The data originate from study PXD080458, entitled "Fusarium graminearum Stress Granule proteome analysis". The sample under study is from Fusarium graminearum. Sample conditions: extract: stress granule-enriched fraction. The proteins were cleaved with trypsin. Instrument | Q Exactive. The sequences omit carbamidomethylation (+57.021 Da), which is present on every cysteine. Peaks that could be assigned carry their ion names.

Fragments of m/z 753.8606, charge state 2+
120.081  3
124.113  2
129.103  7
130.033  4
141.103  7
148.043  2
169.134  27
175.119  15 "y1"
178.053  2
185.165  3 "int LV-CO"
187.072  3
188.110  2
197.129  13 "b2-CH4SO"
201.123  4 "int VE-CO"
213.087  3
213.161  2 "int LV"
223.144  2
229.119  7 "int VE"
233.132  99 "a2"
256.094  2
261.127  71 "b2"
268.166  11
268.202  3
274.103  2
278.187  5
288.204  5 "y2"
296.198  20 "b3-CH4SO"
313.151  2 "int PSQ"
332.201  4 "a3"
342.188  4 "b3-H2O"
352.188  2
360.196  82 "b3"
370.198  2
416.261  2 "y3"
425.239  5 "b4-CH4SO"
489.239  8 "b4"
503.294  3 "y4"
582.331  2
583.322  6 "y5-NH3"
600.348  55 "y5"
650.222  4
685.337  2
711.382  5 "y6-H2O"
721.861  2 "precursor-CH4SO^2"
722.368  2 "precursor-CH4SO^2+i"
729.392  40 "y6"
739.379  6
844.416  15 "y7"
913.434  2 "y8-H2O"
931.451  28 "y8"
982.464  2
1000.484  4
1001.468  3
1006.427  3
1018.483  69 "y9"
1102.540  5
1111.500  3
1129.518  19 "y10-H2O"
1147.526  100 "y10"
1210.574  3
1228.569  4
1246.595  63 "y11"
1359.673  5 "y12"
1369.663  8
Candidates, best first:
1. M[Oxidation]LVESSDEPSQLR (0.99)
Modified residues: oxidation on M1
Explained intensity: 84%
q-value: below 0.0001
Protein match: Pyrroline-5-carboxylate reductase (FUG_LOCUS402546, A0A2H3GAS8)
Organism: Gibberella zeae